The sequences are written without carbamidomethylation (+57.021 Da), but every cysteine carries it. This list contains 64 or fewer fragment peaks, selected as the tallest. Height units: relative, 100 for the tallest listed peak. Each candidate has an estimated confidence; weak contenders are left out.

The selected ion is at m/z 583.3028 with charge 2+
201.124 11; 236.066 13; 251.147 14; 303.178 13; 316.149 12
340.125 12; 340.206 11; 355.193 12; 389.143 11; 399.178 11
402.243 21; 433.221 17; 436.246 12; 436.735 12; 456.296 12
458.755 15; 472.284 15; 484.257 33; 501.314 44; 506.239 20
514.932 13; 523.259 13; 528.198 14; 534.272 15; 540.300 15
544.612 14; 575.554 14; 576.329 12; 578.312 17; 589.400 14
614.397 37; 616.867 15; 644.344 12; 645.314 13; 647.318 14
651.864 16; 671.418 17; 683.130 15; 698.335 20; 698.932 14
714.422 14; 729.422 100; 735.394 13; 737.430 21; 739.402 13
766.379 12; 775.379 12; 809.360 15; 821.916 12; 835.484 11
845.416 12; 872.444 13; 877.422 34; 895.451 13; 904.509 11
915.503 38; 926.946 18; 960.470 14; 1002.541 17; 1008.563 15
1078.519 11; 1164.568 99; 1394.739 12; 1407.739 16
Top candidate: YSWDIVVQR
Conf.: secure, 99%
Competing matches: none found
Theoretical neutral mass: 1164.5928 Da
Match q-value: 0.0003
Source protein: Eukaryotic translation initiation factor 3 subunit D (Eif3d, O70194)
Position in protein: 263-271
Residues whose order the peaks leave open: Q8-R9
Peak identities:
201.124 11 = ?; 236.066 13 = ?; 251.147 14 = ?; 303.178 13 = y2; 316.149 12 = ?
340.125 12 = ?; 340.206 11 = ?; 355.193 12 = ?; 389.143 11 = internal-SWD; 399.178 11 = ?
402.243 21 = y3; 433.221 17 = ?; 436.246 12 = ?; 436.735 12 = ?; 456.296 12 = ?
458.755 15 = ?; 472.284 15 = ?; 484.257 33 = ?; 501.314 44 = y4; 506.239 20 = ?
514.932 13 = ?; 523.259 13 = ?; 528.198 14 = ?; 534.272 15 = ?; 540.300 15 = ?
544.612 14 = ?; 575.554 14 = ?; 576.329 12 = ?; 578.312 17 = ?; 589.400 14 = ?
614.397 37 = y5; 616.867 15 = ?; 644.344 12 = ?; 645.314 13 = ?; 647.318 14 = ?
651.864 16 = ?; 671.418 17 = ?; 683.130 15 = ?; 698.335 20 = ?; 698.932 14 = ?
714.422 14 = ?; 729.422 100 = y6; 735.394 13 = ?; 737.430 21 = ?; 739.402 13 = ?
766.379 12 = ?; 775.379 12 = ?; 809.360 15 = ?; 821.916 12 = ?; 835.484 11 = ?
845.416 12 = b7-H2O; 872.444 13 = ?; 877.422 34 = ?; 895.451 13 = ?; 904.509 11 = ?
915.503 38 = y7; 926.946 18 = ?; 960.470 14 = ?; 1002.541 17 = y8; 1008.563 15 = ?
1078.519 11 = ?; 1164.568 99 = ?; 1394.739 12 = ?; 1407.739 16 = ?

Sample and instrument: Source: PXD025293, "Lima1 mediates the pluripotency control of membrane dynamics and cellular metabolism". Sample species: Mus musculus. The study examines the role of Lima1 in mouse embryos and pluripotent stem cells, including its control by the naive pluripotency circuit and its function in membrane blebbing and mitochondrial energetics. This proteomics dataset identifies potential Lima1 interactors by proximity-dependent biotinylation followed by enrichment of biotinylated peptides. The sample: treatment: proximity-dependent biotinylation of Lima1 interactors; extract: anti-biotin antibody enrichment of biotinylated peptides. Digestion: trypsin. The peptides were measured on timsTOF Pro. Where isotope peaks gave a fragment's charge, it was converted to its singly charged m/z.